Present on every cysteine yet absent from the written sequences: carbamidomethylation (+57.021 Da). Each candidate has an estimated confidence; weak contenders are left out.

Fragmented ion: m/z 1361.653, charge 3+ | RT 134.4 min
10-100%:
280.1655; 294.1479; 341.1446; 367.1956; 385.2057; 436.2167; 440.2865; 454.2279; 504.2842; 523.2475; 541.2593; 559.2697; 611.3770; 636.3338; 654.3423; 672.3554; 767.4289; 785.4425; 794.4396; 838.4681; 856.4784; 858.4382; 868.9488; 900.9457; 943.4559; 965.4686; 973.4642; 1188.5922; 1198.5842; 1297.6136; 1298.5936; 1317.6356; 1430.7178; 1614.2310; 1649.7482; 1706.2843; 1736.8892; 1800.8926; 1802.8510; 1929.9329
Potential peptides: {"SSPSLSILAGGQCNESVGYFVEPCIIESKDPQEPIM(ox)K": "90%"}
PTMs: oxidation on M36
Chemical formula: C176H280N44O61S3
Calculated mass: 4081.9323 Da
Share of listed intensity explained: 83%
Bond coverage: 14 of 36
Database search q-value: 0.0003
Neutral mass: 4081.937 Da
Ion assignments: 858.4382 y_7 | 504.2842 y_4 | 900.9457 y_15++ | 1800.8926 y_15 | 794.4396 y_7-CH4SO | 1614.2310 y_28++ | 1649.7482 y_29++ | 654.3423 b_7-H2O | 1188.5922 y_10 | 454.2279 b_5-H2O | 973.4642 y_8 | 541.2593 b_6-H2O | 1317.6356 y_11 | 1198.5842 y_20++ | 440.2865 y_4-CH4SO | 1706.2843 y_30++ | 965.4686 y_16++ | 1736.8892 y_15-CH4SO | 1430.7178 y_12 | 767.4289 b_8-H2O | 1929.9329 y_16 | 294.1479 y_2 | 868.9488 y_15-CH4SO++ | 385.2057 int SPSL | 838.4681 b_9-H2O | 785.4425 b_8 | 341.1446 b_4-H2O | 856.4784 b_9 | 672.3554 b_7 | 559.2697 b_6 | 611.3770 int PSLSIL

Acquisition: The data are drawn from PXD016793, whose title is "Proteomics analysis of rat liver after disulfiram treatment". The sample is from Rattus norvegicus. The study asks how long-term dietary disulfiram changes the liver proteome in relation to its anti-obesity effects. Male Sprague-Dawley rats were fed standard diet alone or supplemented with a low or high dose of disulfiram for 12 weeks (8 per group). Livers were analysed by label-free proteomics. Sample conditions: strain: Sprague-Dawley; material: liver; treatment: none (standard diet alone); dose: 0 mg/kg body weight; medium: standard diet; time: 12 weeks. Proteins were proteolysed with trypsin. Spectra were acquired by HCD fragmentation; the instrument was Q Exactive.